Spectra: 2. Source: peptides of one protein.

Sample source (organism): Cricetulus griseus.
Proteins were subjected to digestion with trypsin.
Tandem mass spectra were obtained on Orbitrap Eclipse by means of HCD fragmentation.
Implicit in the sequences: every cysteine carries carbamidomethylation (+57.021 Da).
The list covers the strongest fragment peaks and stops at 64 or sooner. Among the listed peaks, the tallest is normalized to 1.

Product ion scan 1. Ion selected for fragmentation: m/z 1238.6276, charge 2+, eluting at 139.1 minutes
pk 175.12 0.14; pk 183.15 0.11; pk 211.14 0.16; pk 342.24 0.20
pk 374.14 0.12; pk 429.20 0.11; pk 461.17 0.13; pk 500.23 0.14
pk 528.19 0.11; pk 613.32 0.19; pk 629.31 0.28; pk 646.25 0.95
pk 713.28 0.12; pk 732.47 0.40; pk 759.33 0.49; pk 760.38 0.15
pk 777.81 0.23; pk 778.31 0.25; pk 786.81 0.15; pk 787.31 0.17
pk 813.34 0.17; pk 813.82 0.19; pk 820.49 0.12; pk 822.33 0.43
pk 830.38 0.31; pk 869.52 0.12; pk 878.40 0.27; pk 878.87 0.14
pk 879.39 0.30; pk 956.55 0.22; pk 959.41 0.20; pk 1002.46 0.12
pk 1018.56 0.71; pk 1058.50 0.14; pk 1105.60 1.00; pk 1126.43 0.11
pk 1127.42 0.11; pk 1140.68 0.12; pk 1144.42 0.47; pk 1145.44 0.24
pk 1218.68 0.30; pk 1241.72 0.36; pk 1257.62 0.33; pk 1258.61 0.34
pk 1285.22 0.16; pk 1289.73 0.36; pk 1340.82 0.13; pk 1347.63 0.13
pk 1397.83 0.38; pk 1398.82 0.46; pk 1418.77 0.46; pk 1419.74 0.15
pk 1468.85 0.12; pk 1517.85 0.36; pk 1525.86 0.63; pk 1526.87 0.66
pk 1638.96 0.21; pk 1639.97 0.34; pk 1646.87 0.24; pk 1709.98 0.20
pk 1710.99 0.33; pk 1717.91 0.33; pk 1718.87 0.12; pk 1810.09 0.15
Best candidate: (+42.01)-MEASQGLAEVEALSPQLAASYLR
ID confidence: 90%
Also possible: n/a
Annotated peaks: {"175.12": "y(1)", "374.14": "b(3)", "429.20": "internal-AEVE", "461.17": "b(4)", "646.25": "b(6)", "759.33": "b(7)", "813.34": "b(8)-NH3", "830.38": "b(8)", "959.41": "b(9)", "1018.56": "y(9)", "1058.50": "b(10)", "1105.60": "y(10)", "1218.68": "y(11)", "1289.73": "y(12)", "1418.77": "y(13)", "1517.85": "y(14)", "1646.87": "y(15)", "1717.91": "y(16)"}

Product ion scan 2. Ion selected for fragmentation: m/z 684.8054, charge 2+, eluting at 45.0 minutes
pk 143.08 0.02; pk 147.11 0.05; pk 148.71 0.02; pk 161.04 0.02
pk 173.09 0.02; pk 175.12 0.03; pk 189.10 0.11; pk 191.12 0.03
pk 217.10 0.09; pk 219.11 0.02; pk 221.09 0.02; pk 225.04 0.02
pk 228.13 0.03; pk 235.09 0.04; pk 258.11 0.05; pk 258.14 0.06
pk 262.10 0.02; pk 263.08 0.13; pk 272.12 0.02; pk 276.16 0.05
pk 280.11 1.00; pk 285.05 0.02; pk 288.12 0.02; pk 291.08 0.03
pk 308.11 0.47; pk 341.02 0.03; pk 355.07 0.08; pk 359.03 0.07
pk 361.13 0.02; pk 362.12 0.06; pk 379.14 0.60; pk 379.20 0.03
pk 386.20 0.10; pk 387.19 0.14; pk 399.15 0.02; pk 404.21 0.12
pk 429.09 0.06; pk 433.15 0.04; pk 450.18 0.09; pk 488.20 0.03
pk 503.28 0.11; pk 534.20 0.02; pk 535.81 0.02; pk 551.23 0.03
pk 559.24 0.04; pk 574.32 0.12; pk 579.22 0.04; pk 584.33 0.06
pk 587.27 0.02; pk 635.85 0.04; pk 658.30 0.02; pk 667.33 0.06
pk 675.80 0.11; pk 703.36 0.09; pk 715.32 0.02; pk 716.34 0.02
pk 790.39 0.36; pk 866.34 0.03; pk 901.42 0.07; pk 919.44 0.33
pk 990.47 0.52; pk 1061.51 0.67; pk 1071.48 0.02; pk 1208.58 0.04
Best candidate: CFAAESEAVQEK
ID confidence: 99%
Also possible: n/a
Annotated peaks: {"143.08": "internal-AA", "147.11": "y(1)", "191.12": "internal-FA-CO", "219.11": "internal-FA", "228.13": "internal-VQ", "258.11": "internal-QE", "258.14": "y(2)-H2O", "272.12": "internal-AAE", "276.16": "y(2)", "280.11": "a(2)", "288.12": "internal-AES", "308.11": "b(2)", "379.14": "b(3)", "386.20": "y(3)-H2O", "387.19": "y(3)-NH3", "404.21": "y(3)", "450.18": "b(4)", "503.28": "y(4)", "551.23": "a(5)", "574.32": "y(5)", "579.22": "b(5)", "675.80": "precursor-H2O^2", "703.36": "y(6)", "790.39": "y(7)", "866.34": "b(8)", "901.42": "y(8)-H2O", "919.44": "y(8)", "990.47": "y(9)", "1061.51": "y(10)", "1208.58": "y(11)"}

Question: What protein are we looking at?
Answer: DNA excision repair protein ERCC-6-like (Ercc6l, G3I0H1).

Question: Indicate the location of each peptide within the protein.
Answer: MEASQGLAEVEALSPQLAASYLR (1-23), CFAAESEAVQEK (839-850).

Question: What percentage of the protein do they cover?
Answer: 35/1249 residues (3%).